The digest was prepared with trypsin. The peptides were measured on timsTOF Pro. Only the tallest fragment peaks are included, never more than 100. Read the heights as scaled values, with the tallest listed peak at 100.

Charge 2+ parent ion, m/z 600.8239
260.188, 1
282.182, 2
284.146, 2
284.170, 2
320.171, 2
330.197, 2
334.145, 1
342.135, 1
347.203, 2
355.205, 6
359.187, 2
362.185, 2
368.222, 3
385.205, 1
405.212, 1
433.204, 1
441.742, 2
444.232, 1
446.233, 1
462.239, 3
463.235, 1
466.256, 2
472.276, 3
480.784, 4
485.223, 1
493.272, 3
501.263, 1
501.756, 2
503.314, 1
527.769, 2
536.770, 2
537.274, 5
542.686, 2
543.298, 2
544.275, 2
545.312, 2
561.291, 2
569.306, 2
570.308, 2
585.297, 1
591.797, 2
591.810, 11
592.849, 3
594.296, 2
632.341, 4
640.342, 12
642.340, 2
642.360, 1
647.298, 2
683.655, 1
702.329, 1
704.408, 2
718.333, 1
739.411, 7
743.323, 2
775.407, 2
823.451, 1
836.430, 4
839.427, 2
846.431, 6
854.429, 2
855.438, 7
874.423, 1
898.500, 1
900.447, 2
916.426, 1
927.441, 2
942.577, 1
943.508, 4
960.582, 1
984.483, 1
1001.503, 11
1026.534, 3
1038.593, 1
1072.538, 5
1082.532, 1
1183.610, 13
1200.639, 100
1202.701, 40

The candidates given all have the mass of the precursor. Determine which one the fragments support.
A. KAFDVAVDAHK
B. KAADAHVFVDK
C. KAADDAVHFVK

Option A, KAFDVAVDAHK.

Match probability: 99%
Fragment ions: 284.170 is y2 +HK, 355.205 is y3 +A, 569.306 is y5 +VD, 640.342 is y6 +A, 739.411 is y7 +V, 854.429 is y8 +D, 1001.503 is y9 +F, 501.263 is y9²⁺, 1072.538 is y10 +A, 536.770 is y10²⁺, 347.203 is b3 +KAF, 462.239 is b4 +D, 632.341 is b6 +VA, 846.431 is b8 +VD, 527.769 is b10²⁺ +AH, 836.430 is y8-H2O, 984.483 is y9-NH3, 444.232 is b4-H2O, 543.298 is b5-H2O, 544.275 is b5-NH3, 900.447 is b9-NH3, 591.810 is precursor-H2O²⁺, 1200.639 is precursor, 385.205 is DVAV internal, 433.204 is AFDV internal